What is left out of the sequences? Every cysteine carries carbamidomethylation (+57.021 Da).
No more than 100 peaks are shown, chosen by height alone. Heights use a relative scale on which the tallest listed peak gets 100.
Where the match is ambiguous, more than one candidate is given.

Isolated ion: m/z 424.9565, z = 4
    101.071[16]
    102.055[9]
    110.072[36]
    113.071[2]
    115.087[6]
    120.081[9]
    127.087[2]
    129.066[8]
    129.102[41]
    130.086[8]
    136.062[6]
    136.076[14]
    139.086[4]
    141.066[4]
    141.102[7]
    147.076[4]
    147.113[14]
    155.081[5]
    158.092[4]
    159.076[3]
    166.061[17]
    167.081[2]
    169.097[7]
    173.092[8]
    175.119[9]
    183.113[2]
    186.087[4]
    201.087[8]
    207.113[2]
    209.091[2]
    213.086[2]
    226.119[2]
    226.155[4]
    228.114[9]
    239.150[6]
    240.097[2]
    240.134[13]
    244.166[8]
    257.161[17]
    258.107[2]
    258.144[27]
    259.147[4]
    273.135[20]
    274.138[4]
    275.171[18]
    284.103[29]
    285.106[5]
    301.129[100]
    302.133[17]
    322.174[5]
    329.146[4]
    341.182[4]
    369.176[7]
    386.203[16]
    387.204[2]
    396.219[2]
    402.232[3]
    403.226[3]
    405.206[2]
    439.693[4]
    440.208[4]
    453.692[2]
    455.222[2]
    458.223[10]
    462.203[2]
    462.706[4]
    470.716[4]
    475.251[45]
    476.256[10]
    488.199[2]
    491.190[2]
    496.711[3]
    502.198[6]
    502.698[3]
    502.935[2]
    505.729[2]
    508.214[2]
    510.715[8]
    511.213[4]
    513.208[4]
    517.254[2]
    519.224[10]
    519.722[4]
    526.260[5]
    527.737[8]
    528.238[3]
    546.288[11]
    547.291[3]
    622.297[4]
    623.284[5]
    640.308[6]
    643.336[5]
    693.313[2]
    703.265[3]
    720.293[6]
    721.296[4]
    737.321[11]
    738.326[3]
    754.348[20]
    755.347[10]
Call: YHPDKNANNPAAEQK
Estimated probability: 0.99
Runners-up: n/a
Molecular formula: C72H109N23O25
Error: +0.2 ppm
Share of listed intensity explained: 68%
Backbone bonds with an ion: 8 of 14
Residues the ladder does not order: Y1-H2, P3-D4, K5-N8, A12-E13
Peak assignments:
ion	m/z
y1 +K	147.113
y2 +Q	275.171
y4 +AE	475.251
y5 +A	546.288
y6 +P	643.336
y6^2+	322.174
b2 +YH	301.129
b4 +PD	513.208
b8^2+	470.716
b9^2+ +N	527.737
y1-18	129.102
y1-17	130.086
y2-18	257.161
y2-17	258.144
y3-18	386.203
y4-17	458.223
b8-17^2+	462.203
b9-17^2+	519.224
a2	273.135
PA-28 internal	141.102
NA-28 internal	158.092
PA internal	169.097
AE-28 internal	173.092
NA internal	186.087
AE internal	201.087
PD internal	213.086
EQ-18 internal	240.097
PAA internal	240.134
EQ internal	258.107
AEQ internal	329.146
PDK internal	341.182
PAAE internal	369.176
PDKN internal	455.222
PDKNA internal	526.260
PDKNAN internal	640.308
Q immonium	101.071
E immonium	102.055
H immonium	110.072
Y immonium	136.076
y2-17 iso1	259.147
a2 iso1	274.138
b2 iso1	302.133
y3-18 iso1	387.204
y4 iso1	476.256
b9-17^2+ iso1	519.722
b9^2+ iso1	528.238
y5 iso1	547.291

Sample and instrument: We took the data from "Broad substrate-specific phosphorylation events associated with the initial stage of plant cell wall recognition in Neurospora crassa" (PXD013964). The sample originates from Neurospora crassa. The sample: strain: FGSC 2489; genotype: wild type; medium: Vogel's salts, pre-grown on 2% sucrose; treatment: glucomannodextrins; dose: 2 mM; time: 2 minute. Protein digestion was performed with trypsin. MS used: Q Exactive.